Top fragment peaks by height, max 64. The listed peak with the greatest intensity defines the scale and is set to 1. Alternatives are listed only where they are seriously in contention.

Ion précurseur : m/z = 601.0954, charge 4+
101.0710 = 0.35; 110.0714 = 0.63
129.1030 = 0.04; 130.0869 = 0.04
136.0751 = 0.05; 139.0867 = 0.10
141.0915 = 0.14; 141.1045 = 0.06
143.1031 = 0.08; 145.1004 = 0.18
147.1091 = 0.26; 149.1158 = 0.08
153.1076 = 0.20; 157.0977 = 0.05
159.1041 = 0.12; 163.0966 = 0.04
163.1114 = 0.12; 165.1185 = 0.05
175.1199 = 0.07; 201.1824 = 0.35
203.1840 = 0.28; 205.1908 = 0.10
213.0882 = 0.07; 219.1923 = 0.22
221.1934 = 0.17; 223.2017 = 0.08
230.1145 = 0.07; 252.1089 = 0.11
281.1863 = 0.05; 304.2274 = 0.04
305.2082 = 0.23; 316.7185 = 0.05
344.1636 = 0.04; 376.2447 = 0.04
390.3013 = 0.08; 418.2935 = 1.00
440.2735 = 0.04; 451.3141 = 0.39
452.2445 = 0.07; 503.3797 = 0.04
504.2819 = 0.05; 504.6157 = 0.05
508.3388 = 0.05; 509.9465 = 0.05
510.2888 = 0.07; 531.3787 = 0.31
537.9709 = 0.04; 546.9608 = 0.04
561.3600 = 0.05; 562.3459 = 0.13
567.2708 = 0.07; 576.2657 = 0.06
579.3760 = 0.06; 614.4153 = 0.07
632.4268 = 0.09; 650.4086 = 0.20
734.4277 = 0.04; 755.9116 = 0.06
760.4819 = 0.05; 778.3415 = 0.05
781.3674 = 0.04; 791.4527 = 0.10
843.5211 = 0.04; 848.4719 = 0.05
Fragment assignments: 451.31 -> y1, 579.38 -> y2, 650.41 -> y3, 418.29 -> b1, 531.38 -> b2, 632.43 -> b3, 760.48 -> b4, 755.91 -> b10^2+, 504.28 -> b10^3+, 546.96 -> b11^3+, 561.36 -> y2-18, 562.35 -> y2-17, 614.42 -> b3-18, 843.52 -> b5-18, 390.30 -> a1, 503.38 -> a2, 230.11 -> internal-TQ, 252.11 -> internal-NH, 101.07 -> imm. Q, 110.07 -> imm. H, 504.62 -> b10^3+ 13C
Interpretation: [iTRAQ8plex]-LITQTFNHHNQLAQK[iTRAQ8plex]
Posterior probability: 99%
Theoretical neutral mass: 2400.3487 Da; Explained intensity: 48%; Cleavages seen: 9 of 14; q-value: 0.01

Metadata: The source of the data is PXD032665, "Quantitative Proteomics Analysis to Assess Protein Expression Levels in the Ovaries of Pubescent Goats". Organism of origin: Capra hircus. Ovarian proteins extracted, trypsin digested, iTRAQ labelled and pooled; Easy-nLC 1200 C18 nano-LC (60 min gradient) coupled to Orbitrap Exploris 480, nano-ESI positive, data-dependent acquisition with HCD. Recorded for this sample: strain: Anhui white goat; material: ovary; itraq mix: prepubertal and pubertal ovaries. The enzyme used for digestion was trypsin.